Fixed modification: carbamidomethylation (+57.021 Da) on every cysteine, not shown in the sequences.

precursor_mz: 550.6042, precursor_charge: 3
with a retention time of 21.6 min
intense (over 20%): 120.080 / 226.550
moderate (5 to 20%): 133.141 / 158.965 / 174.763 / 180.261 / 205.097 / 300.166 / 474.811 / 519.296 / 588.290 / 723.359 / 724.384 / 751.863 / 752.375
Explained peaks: y_11^2+ at 588.290, y_15^2+ at 723.359, y_16^2+ +G at 751.863, b_2 +FG at 205.097, Imm-F at 120.080
ID: FGGGGVAGASETNVDRR
ID confidence: low
Could also be: none close

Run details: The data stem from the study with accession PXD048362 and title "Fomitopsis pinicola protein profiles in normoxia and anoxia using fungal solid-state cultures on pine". Origin (species): Fomitopsis pinicola. Digestion of the proteins employed trypsin. Recorded on Orbitrap Exploris 480.